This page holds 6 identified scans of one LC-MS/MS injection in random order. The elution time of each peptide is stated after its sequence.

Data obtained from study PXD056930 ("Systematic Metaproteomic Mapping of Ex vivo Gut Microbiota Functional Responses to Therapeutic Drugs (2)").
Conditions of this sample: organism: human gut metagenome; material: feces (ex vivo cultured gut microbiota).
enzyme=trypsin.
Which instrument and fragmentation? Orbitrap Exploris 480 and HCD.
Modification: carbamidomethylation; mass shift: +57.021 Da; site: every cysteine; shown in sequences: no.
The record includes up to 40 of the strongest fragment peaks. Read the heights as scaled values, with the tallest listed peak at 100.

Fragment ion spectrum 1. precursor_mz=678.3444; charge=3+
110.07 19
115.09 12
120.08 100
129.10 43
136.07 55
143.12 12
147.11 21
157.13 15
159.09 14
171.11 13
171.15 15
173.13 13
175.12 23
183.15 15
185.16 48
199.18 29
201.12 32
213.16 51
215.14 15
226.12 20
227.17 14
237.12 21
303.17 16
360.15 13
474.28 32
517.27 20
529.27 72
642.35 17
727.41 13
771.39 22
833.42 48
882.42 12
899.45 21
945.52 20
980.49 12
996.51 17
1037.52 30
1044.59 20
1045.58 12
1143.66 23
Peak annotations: 175.12 is y1 +R, 303.17 is y2 +Q, 529.27 is y4 +PE, 642.35 is y5 +I, 771.39 is y6 +E, 899.45 is y7 +Q, 996.51 is y8 +P, 474.28 is b4, 833.42 is b7 +PFD, 980.49 is b8 +F, 1037.52 is b9 +G, 882.42 is y7-NH3, 143.12 is internal GI-CO, 171.11 is internal GI, 226.12 is internal PQ, 360.15 is internal PFD, 120.08 is Imm-F
Peptide: RFGIPFDFGPQEIPEQR [99%]
Eluted at 47.5 min

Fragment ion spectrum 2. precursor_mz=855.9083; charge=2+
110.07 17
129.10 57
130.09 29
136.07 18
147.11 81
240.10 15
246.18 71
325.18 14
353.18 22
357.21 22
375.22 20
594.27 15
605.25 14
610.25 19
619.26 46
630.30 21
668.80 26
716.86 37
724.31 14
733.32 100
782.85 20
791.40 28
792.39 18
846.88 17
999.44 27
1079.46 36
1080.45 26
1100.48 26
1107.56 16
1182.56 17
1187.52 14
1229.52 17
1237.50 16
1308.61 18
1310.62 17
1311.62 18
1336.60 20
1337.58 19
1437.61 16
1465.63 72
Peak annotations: 147.11 is y1 +K, 246.18 is y2 +V, 375.22 is y3 +E, 1107.56 is y10, 716.86 is y13++ +STH, 1079.46 is b9, 1237.50 is b11 +GT, 619.26 is b11++, 1336.60 is b12 +V, 668.80 is b12++, 1465.63 is b13 +E, 733.32 is b13++, 782.85 is b14++ +V, 129.10 is y1-H2O, 130.09 is y1-NH3, 357.21 is y3-H2O, 610.25 is b11-H2O++, 724.31 is b13-H2O++, 110.07 is Imm-H, 136.07 is Imm-Y
Peptide: YDSTHGRFDGTVEVK [99%]
Eluted at 19.7 min

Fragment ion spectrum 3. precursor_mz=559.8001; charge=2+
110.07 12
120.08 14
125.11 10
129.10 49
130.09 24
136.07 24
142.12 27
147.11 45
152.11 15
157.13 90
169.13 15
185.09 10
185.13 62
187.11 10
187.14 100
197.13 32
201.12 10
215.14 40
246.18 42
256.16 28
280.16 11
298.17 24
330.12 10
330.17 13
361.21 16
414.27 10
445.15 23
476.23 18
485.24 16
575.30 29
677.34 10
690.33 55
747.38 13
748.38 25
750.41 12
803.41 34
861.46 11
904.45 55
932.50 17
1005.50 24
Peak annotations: 147.11 is y1 +K, 246.18 is y2 +V, 361.21 is y3 +D, 476.23 is y4 +D, 575.30 is y5 +V, 690.33 is y6 +D, 803.41 is y7 +L, 904.45 is y8 +T, 1005.50 is y9 +T, 215.14 is b2 +LT, 129.10 is y1-H2O, 130.09 is y1-NH3, 197.13 is b2-H2O, 298.17 is b3-H2O, 187.14 is a2, 445.15 is internal DVDD
Peptide: LTTLDVDDVK [99%]
Eluted at 26.9 min

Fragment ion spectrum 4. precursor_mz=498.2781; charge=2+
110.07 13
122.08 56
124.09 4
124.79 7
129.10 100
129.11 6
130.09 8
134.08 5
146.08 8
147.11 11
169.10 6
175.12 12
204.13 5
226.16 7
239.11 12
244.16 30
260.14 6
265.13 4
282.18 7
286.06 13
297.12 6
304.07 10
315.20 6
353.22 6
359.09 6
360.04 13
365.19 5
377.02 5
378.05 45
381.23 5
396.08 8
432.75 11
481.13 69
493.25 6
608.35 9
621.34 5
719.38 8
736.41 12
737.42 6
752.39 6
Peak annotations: 147.11 is y1 +K, 244.16 is y2 +P, 381.23 is y3 +H, 608.35 is y5 +NI, 736.41 is y6 +Q, 432.75 is y7++ +K, 260.14 is b2 +MK, 752.39 is b6, 129.10 is y1-H2O, 130.09 is y1-NH3, 226.16 is y2-H2O, 719.38 is y6-NH3, 365.19 is internal NIH, 493.25 is internal QNIH, 110.07 is Imm-H
Peptide: MKQNIHPK [99%]
Eluted at 4.3 min

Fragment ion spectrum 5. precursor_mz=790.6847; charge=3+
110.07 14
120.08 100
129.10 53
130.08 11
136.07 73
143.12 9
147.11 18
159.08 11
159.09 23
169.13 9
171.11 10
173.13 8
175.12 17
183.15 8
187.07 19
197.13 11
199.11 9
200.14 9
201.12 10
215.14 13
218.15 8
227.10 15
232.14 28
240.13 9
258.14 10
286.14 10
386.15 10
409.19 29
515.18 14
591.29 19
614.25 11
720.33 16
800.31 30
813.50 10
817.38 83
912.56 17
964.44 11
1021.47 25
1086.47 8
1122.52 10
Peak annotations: 175.12 is y1 +R, 232.14 is y2 +G, 591.29 is y5 +MLD, 720.33 is y6 +E, 817.38 is y7 +P, 409.19 is y7++, 964.44 is y8 +F, 1021.47 is y9 +G, 1122.52 is y10 +T, 187.07 is b2 +EG, 286.14 is b3 +V, 800.31 is b7, 159.08 is a2, 258.14 is a3, 143.12 is internal VA-CO, 169.13 is internal VP-CO, 171.11 is internal VA, 197.13 is internal VP, 199.11 is internal PE-CO, 227.10 is internal PE, 386.15 is internal PCQ, 120.08 is Imm-F, 136.07 is Imm-Y
Peptide: EGVPCQEVADYTGFPEMLDGR [99%]
Eluted at 47.4 min

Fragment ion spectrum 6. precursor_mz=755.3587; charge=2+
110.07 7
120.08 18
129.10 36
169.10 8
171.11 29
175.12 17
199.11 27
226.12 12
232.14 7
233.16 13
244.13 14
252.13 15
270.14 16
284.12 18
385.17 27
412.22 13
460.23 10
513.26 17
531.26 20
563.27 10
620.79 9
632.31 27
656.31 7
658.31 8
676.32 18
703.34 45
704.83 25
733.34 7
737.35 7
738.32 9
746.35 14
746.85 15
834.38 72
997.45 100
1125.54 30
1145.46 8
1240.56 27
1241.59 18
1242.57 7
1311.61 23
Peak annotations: 175.12 is y1 +R, 232.14 is y2 +G, 531.26 is y5 +GNQ, 632.31 is y6 +T, 703.34 is y7 +A, 834.38 is y8 +M, 997.45 is y9 +Y, 1125.54 is y10 +K, 563.27 is y10++, 1240.56 is y11 +D, 620.79 is y11++, 1311.61 is y12 +A, 656.31 is y12++, 704.83 is y13++ +P, 199.11 is b2 +TP, 270.14 is b3 +A, 385.17 is b4 +D, 513.26 is b5 +K, 676.32 is b6 +Y, 252.13 is b3-H2O, 658.31 is b6-H2O, 171.11 is a2, 746.35 is precursor-H2O++, 746.85 is precursor-NH3++, 169.10 is internal PA, 244.13 is internal DK, 284.12 is internal PAD, 412.22 is internal PADK
Peptide: TPADKYMATGNQGR [99%]
Eluted at 15.4 min